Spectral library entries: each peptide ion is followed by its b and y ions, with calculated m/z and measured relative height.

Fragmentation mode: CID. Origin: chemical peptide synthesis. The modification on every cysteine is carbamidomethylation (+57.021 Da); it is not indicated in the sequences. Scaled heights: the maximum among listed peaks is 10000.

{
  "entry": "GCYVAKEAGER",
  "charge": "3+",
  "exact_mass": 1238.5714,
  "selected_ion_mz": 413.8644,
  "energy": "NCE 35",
  "mz_values": [175.119, 181.095, 216.614, 218.059, 281.135, 304.162, 340.165, 345.182, 361.183, 380.701, 381.123, 404.687, 430.235, 432.220, 440.205, 468.716, 480.191, 511.767, 533.237, 551.228, 561.263, 679.323, 689.358, 760.395, 808.366, 859.463, 879.403, 936.424],
  "intensity_values": [66, 17, 63, 966, 18, 54, 103, 246, 903, 1149, 1149, 180, 1826, 375, 309, 16, 165, 10000, 28, 181, 282, 33, 21, 41, 73, 1, 5, 1],
  "ion": ["y1", "y3^2", "y4^2", "b2", "y5^2", "y2", "b6^2", "y6^2", "y3", "y7^2", "b3", "b7^2", "y8^2", "y4", "b8^2", "b9^2", "b4", "y9^2", "b10^2", "b5", "y5", "b6", "y6", "y7", "b7", "y8", "b8", "b9"]
}

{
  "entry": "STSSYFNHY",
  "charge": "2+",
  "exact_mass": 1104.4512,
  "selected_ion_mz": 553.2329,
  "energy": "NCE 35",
  "mz_values": [182.081, 189.087, 276.119, 319.140, 363.151, 372.161, 415.677, 433.183, 459.193, 462.696, 509.717, 580.251, 673.283, 743.315, 787.326, 830.347, 917.379, 924.385, 1018.427],
  "intensity_values": [233, 2057, 109, 486, 351, 310, 62, 1714, 2905, 527, 442, 6855, 409, 3337, 128, 2625, 10000, 420, 29],
  "ion": ["y1", "b2", "b3", "y2", "b4", "y5^2", "y6^2", "y3", "y7^2", "b8^2", "y8^2", "y4", "b6", "y5", "b7", "y6", "y7", "b8", "y8"]
}

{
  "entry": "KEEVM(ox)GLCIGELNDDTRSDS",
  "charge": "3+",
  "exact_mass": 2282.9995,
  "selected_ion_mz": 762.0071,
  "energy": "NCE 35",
  "mz_values": [221.077, 258.145, 283.132, 308.109, 317.149, 387.187, 398.159, 402.202, 455.181, 464.210, 482.217, 486.256, 511.723, 538.759, 565.258, 567.270, 576.244, 604.755, 631.791, 633.291, 661.297, 680.285, 688.333, 690.313, 745.355, 795.312, 802.868, 803.397, 826.365, 860.382, 909.354, 949.417, 963.427, 988.956, 1022.439, 1032.472, 1076.511, 1078.460, 1089.986, 1133.533, 1151.481, 1208.503, 1262.576, 1321.587, 1375.660, 1489.703],
  "intensity_values": [21, 342, 147, 598, 140, 766, 483, 666, 921, 1288, 647, 1557, 727, 889, 1198, 1025, 896, 1473, 3623, 3398, 2803, 2839, 8629, 3477, 10000, 2078, 1245, 3646, 1119, 563, 5163, 1099, 1304, 1845, 2528, 2138, 964, 3282, 760, 648, 491, 848, 796, 625, 283, 142],
  "ion": ["y2", "b2", "y5^2", "y3", "b5^2", "b3", "y7^2", "b7^2", "y8^2", "y4", "b8^2", "b4", "y9^2", "b9^2", "y5", "b10^2", "y10^2", "y11^2", "b11^2", "b5", "y12^2", "y6", "b12^2", "b6", "b13^2", "y7", "b14^2", "b7", "y15^2", "b15^2", "y8", "y17^2", "b8", "b17^2", "y9", "b18^2", "b9", "y19^2", "b19^2", "b10", "y10", "y11", "b11", "y12", "b12", "b13"]
}

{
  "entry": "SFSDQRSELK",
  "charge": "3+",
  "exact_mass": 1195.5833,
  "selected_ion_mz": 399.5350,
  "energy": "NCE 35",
  "mz_values": [147.113, 195.123, 235.108, 260.197, 316.690, 322.140, 361.167, 380.719, 389.239, 437.167, 438.233, 469.204, 476.271, 481.749, 525.746, 555.283, 565.225, 632.373, 721.326, 760.431],
  "intensity_values": [31, 3, 1027, 298, 36, 92, 19, 3284, 24, 446, 243, 196, 80, 10000, 63, 399, 3, 7, 6, 2],
  "ion": ["y1", "y3^2", "b2", "y2", "y5^2", "b3", "b6^2", "y6^2", "y3", "b4", "y7^2", "b8^2", "y4", "y8^2", "b9^2", "y9^2", "b5", "y5", "b6", "y6"]
}

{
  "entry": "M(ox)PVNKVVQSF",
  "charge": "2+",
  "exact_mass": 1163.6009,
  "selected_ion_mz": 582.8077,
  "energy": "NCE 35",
  "mz_values": [166.086, 245.095, 253.118, 343.189, 344.164, 354.208, 381.177, 392.723, 411.229, 456.752, 458.207, 480.245, 500.268, 509.290, 586.302, 685.370, 707.409, 784.439, 821.452, 912.497, 920.520, 999.529, 1017.573],
  "intensity_values": [1156, 2583, 8594, 181, 3481, 262, 4839, 576, 378, 3784, 1008, 1986, 10000, 2473, 161, 3765, 1620, 9131, 6616, 9531, 3760, 1023, 1447],
  "ion": ["y1", "b2", "y2", "b6^2", "b3", "y6^2", "y3", "b7^2", "y7^2", "b8^2", "b4", "y4", "b9^2", "y9^2", "b5", "b6", "y6", "b7", "y7", "b8", "y8", "b9", "y9"]
}

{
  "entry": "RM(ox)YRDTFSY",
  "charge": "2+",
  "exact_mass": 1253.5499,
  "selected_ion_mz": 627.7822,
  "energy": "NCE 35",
  "mz_values": [182.081, 269.113, 304.144, 312.158, 369.671, 394.682, 416.182, 420.195, 467.207, 476.214, 493.729, 517.229, 537.245, 632.256, 738.335, 788.357, 951.421, 986.451, 1098.456],
  "intensity_values": [384, 1801, 257, 503, 10000, 19, 170, 1198, 279, 554, 607, 1027, 2194, 56, 666, 137, 982, 14, 797],
  "ion": ["y1", "y2", "b2", "b4^2", "b5^2", "y6^2", "y3", "b6^2", "b3", "y7^2", "b7^2", "y4", "b8^2", "y5", "b5", "y6", "y7", "b7", "y8"]
}

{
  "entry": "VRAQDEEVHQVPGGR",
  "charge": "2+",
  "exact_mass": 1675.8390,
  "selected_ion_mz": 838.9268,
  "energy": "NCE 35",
  "mz_values": [256.177, 289.162, 327.214, 375.704, 386.215, 425.238, 455.272, 464.230, 485.283, 532.760, 554.281, 570.299, 596.789, 611.794, 613.342, 646.323, 694.849, 699.342, 711.342, 723.360, 750.401, 789.393, 828.385, 849.469, 927.453, 978.512, 1064.512, 1107.554, 1192.571, 1222.581, 1291.639, 1350.640, 1388.692, 1421.677, 1445.713, 1502.735],
  "intensity_values": [138, 78, 281, 32, 2357, 239, 549, 98, 1081, 234, 202, 8755, 1342, 103, 748, 569, 95, 1305, 393, 210, 1638, 189, 1376, 2067, 840, 1877, 995, 10000, 1382, 751, 3086, 145, 39, 1100, 73, 490],
  "ion": ["b2", "y3", "b3", "y7^2", "y4", "y8^2", "b4", "b8^2", "y5", "b9^2", "y10^2", "b5", "b10^2", "y11^2", "y6", "b11^2", "b12^2", "b6", "y13^2", "b13^2", "y7", "y14^2", "b7", "y8", "b8", "y9", "b9", "y10", "b10", "y11", "b11", "y12", "b12", "y13", "b13", "b14"]
}

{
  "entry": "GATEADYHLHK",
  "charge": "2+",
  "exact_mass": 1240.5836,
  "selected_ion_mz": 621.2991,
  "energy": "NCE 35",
  "mz_values": [230.114, 284.172, 349.193, 359.156, 397.256, 430.193, 442.225, 506.746, 534.315, 545.220, 548.246, 557.270, 592.788, 697.378, 708.284, 812.405, 845.342, 883.442, 958.427, 1012.485, 1095.485, 1113.532],
  "intensity_values": [567, 1880, 148, 338, 1853, 629, 671, 1556, 4092, 1284, 4465, 10000, 1044, 5664, 800, 5249, 2874, 6484, 5063, 1809, 4507, 1597],
  "ion": ["b3", "y2", "y5^2", "b4", "y3", "b5", "y7^2", "y8^2", "y4", "b6", "b10^2", "y9^2", "y10^2", "y5", "b7", "y6", "b8", "y7", "b9", "y8", "b10", "y9"]
}

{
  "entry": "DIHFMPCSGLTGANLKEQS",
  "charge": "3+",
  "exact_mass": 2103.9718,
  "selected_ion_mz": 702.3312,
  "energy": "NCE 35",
  "mz_values": [229.118, 234.108, 246.127, 257.126, 363.151, 366.177, 371.173, 395.209, 451.188, 474.243, 491.246, 494.704, 513.246, 523.215, 530.785, 559.296, 579.757, 602.812, 604.330, 630.281, 644.286, 658.792, 682.827, 694.310, 718.373, 731.354, 741.339, 751.332, 789.410, 807.874, 846.432, 871.921, 936.443, 938.938, 947.479, 988.402, 995.480, 1000.472, 1045.423, 1060.563, 1117.585, 1158.507, 1204.617, 1259.555, 1316.576, 1387.613, 1501.656, 1614.740],
  "intensity_values": [176, 312, 126, 103, 740, 684, 445, 109, 407, 1844, 2500, 687, 777, 908, 357, 488, 6215, 897, 1487, 6409, 3913, 4120, 1878, 1936, 2095, 1145, 1686, 2277, 1551, 8504, 3400, 10000, 7708, 986, 2104, 709, 208, 5260, 1363, 178, 148, 1691, 101, 423, 17, 149, 33, 150],
  "ion": ["b2", "y2", "y4^2", "b4^2", "y3", "b3", "b6^2", "y7^2", "b7^2", "y9^2", "y4", "b8^2", "b4", "b9^2", "y10^2", "y11^2", "b10^2", "y12^2", "y5", "b11^2", "b5", "b12^2", "y13^2", "b13^2", "y6", "y14^2", "b6", "b14^2", "y7", "b15^2", "y8", "b16^2", "b17^2", "y17^2", "y9", "b8", "y18^2", "b18^2", "b9", "y10", "y11", "b10", "y12", "b11", "b12", "b13", "b14", "b15"]
}